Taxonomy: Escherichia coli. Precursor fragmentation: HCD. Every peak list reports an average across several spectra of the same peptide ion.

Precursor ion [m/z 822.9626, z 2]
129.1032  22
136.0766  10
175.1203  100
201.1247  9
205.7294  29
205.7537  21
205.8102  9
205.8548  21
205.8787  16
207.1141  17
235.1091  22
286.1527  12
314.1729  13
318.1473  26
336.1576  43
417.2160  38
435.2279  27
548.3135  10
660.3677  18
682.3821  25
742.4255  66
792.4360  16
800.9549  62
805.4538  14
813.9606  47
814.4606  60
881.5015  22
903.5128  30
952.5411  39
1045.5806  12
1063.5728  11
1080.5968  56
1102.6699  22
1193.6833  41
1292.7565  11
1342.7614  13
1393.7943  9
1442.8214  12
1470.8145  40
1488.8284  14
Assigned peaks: 175.1203: y1, 742.4255: y7, 235.1091: b2, 336.1576: b3, 435.2279: b4, 548.3135: b5, 903.5128: b8, 1342.7614: b13, 1470.8145: b14, 286.1527: y2-NH3, 881.5015: y8-NH3, 952.5411: y9-NH3, 1080.5968: y10-NH3, 1193.6833: y11-NH3, 1292.7565: y12-NH3, 1393.7943: y13-NH3, 318.1473: b3-H2O, 417.2160: b4-H2O, 207.1141: a2, 1442.8214: a14, 813.9606: parent-H2O^2, 814.4606: parent-NH3^2, 201.1247: int. TV, 136.0766: Imm-Y
Call: AYTVIQARPTAGLQR
Confidence: secure
Mods: none; Chemical formula: C72H121N23O21; Theoretical neutral mass: 1643.9107 Da; Share of listed intensity explained: 70%; Bond coverage: 7 of 14; Order taken from the database: A1-Y2, Q6-R8, P9-L13